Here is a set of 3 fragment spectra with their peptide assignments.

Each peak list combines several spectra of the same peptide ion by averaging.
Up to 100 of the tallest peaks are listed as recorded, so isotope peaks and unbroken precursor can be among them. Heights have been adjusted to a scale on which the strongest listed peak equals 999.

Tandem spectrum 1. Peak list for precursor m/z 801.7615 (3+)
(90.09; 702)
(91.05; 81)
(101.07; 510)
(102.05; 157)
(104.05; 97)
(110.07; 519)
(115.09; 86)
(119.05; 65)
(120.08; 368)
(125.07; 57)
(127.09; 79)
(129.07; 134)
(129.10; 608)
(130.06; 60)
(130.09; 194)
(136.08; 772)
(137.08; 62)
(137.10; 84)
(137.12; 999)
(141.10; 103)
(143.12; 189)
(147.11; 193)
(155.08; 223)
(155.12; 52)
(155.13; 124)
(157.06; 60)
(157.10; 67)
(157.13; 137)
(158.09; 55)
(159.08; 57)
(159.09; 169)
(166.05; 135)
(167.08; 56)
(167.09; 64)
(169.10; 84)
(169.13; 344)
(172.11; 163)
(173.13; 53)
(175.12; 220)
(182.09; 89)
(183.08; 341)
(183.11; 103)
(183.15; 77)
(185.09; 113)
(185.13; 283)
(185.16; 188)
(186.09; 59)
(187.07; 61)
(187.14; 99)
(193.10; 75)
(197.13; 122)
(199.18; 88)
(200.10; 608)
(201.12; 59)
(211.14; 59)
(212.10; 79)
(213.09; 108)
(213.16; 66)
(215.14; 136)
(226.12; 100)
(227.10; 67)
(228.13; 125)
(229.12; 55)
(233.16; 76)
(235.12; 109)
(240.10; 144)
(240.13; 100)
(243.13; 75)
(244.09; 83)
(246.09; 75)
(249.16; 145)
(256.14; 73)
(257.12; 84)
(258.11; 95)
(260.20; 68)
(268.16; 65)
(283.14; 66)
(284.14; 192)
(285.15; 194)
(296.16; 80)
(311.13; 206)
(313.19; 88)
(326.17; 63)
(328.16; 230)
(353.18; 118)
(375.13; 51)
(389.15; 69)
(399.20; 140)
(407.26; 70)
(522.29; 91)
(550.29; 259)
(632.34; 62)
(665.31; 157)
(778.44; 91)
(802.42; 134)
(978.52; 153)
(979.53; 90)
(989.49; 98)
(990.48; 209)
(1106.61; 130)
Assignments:
- 101.07: imm Q
- 102.05: imm E
- 104.05: imm M
- 120.08: imm F
- 129.10: y1-H2O
- 130.09: y1-NH3
- 147.11: y1
- 172.11: a2
- 182.09: b2-H2O
- 183.08: b2-NH3
- 200.10: b2
- 260.20: y2
- 285.15: GLN internal
- 311.13: b3-NH3
- 313.19: QAI internal
- 328.16: b3
- 375.13: NME internal
- 389.15: MEQ internal
- 399.20: b4
- 407.26: y3
- 522.29: y4
- 632.34: y5-H2O
- 778.44: y6
- 978.52: y8
- 979.53: y8 M+1
- 1106.61: y9
What it could be: {"AQQAIGLNMEQIKAEKQDFIK": "high, 99%"}
Share of listed intensity explained: 32%
Cleavages seen: 10 of 20
Protein: Cytochrome c-552 (nrfA, P0ABK9)

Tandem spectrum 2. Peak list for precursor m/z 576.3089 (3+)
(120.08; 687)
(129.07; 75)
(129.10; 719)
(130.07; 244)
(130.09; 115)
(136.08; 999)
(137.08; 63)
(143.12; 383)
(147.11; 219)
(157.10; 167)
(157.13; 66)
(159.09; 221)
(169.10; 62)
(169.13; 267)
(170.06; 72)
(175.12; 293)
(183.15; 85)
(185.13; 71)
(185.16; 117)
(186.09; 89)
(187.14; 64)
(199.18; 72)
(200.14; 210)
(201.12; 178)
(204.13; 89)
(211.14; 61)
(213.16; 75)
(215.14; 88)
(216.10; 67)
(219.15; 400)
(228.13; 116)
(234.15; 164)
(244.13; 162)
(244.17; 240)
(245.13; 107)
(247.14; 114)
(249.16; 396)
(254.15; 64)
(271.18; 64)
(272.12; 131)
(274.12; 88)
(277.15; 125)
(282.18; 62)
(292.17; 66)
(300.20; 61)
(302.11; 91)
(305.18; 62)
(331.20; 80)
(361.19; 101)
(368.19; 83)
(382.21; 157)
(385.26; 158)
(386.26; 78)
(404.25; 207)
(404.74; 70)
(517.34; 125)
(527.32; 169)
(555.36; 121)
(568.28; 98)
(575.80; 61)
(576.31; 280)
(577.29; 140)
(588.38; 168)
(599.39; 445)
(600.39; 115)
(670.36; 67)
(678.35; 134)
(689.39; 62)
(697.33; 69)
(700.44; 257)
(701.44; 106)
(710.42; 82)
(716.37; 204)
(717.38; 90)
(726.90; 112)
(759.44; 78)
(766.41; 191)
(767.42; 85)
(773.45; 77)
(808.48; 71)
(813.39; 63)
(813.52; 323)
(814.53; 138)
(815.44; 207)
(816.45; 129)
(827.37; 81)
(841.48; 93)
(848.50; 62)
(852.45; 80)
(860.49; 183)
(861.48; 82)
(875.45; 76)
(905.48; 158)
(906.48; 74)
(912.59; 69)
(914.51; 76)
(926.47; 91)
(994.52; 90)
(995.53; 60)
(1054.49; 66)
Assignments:
- 129.10: y1-H2O
- 130.09: y1-NH3
- 143.12: a2
- 147.11: y1
- 159.09: imm W
- 234.15: y2
- 404.25: y4
- 517.34: y5
- 576.31: precursor+++
- 588.38: y6
- 773.45: y8
- 860.49: y9
- 861.48: y9 M+1
What it could be: {"AVPVGQWESGQALGLSK": "fairly high, 90%"}
Share of listed intensity explained: 20%
Cleavages seen: 7 of 16
Protein: Arginine ABC transporter permease protein ArtQ (artQ, P0AE34)

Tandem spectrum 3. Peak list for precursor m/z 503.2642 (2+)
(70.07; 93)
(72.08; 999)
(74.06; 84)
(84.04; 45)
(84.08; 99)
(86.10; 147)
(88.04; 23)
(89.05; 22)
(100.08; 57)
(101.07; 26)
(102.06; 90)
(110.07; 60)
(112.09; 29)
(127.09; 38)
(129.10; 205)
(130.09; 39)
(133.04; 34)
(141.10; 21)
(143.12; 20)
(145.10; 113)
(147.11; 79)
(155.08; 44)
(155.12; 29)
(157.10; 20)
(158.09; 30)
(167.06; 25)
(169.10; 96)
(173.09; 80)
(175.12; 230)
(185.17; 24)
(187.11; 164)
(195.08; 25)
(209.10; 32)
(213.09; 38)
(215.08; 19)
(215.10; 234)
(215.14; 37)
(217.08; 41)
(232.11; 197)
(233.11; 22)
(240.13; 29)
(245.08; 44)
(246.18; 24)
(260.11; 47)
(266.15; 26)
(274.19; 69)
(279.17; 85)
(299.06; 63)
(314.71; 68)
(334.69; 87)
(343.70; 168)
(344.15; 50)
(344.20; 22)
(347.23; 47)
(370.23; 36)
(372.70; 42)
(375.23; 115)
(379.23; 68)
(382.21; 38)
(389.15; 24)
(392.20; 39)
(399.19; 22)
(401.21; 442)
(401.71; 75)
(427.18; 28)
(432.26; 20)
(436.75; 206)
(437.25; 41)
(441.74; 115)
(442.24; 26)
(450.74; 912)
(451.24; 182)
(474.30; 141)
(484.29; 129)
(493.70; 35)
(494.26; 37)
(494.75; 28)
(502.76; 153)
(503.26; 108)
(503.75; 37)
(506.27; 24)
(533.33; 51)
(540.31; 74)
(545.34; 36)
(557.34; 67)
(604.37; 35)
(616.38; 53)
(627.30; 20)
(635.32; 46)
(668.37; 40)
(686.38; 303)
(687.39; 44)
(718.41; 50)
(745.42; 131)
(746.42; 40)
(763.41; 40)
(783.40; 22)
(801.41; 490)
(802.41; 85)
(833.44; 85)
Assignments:
- 72.08: imm V
- 74.06: imm T
- 84.08: imm K-NH3
- 88.04: imm D
- 129.10: y1-H2O
- 130.09: y1-NH3
- 145.10: a2
- 147.11: y1
- 155.08: b2-H2O
- 173.09: b2
- 246.18: y2
- 347.23: y3
- 494.26: precursor-H2O++
- 494.75: precursor-NH3++
- 503.26: precursor++
- 503.75: precursor++ M+1
- 533.33: y5
- 604.37: y6
- 718.41: y7
- 833.44: y8
What it could be: {"ATDNASVTVK": "high, 99%"}
Share of listed intensity explained: 24%
Cleavages seen: 7 of 9
Protein: Probable zinc protease PqqL (pqqL, P31828)

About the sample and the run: Origin (species): Escherichia coli. Fragmentation used: HCD.